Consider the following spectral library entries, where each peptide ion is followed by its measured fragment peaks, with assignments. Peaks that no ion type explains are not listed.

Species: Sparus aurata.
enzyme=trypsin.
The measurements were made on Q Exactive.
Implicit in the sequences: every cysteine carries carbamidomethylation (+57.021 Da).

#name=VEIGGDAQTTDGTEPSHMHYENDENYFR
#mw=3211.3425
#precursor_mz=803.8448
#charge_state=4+
1. m=229.118 h=999 "b2"
2. m=230.076 h=219 "internal ND"
3. m=244.092 h=84 "internal EN"
4. m=301.113 h=228 "internal GGDA"
5. m=322.187 h=54 "y2"
6. m=342.201 h=49 "b3"
7. m=343.160 h=126 "internal IGGD"
8. m=571.271 h=51 "b6"
9. m=599.290 h=89 "y4"
10. m=642.308 h=52 "b7"
11. m=728.334 h=201 "y5"
12. m=770.368 h=51 "b8"
13. m=827.837 h=86 "y12++"
14. m=843.360 h=66 "y6"
15. m=853.405 h=46 "b9-H2O"
16. m=871.351 h=51 "y13++"
17. m=910.878 h=54 "y14-H2O++"
18. m=919.878 h=670 "y14++"
19. m=957.406 h=149 "y7"
20. m=975.393 h=110 "y15-H2O++"
21. m=984.402 h=51 "y15++"
22. m=1034.922 h=75 "y16++"
23. m=1054.431 h=57 "y17-H2O++"
24. m=1063.432 h=373 "y17++"
25. m=1086.439 h=153 "y8"
26. m=1111.948 h=59 "y18-H2O++"
27. m=1120.948 h=254 "y18++"
28. m=1162.463 h=50 "y19-H2O++"
29. m=1171.468 h=265 "y19++"
30. m=1212.991 h=76 "y20-H2O++"
31. m=1221.996 h=297 "y20++"
32. m=1222.495 h=501 "y20++ isotope"
33. m=1249.508 h=208 "y9"
34. m=1277.509 h=119 "y21-NH3++"
35. m=1386.566 h=280 "y10"
36. m=1517.606 h=112 "y11"
37. m=1838.748 h=45 "y14"
How sure: confident

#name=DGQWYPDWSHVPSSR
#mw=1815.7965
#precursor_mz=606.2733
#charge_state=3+
1. m=136.075 h=999 "Y immonium"
2. m=145.060 h=114 "a2"
3. m=159.091 h=435 "W immonium"
4. m=173.055 h=229 "b2"
5. m=175.118 h=273 "y1"
6. m=197.128 h=170 "internal VP"
7. m=213.086 h=181 "internal PD"
8. m=283.103 h=90 "b3-H2O"
9. m=301.113 h=250 "b3"
10. m=446.234 h=644 "y4"
11. m=478.239 h=143 "y8++"
12. m=535.752 h=80 "y9++"
13. m=545.300 h=162 "y5"
14. m=584.277 h=721 "y10++"
15. m=623.253 h=93 "internal PDWSH"
16. m=665.808 h=191 "y11++"
17. m=682.361 h=151 "y6"
18. m=769.389 h=196 "y7"
19. m=955.470 h=109 "y8"
20. m=1070.498 h=76 "y9"
21. m=1167.548 h=274 "y10"
How sure: confident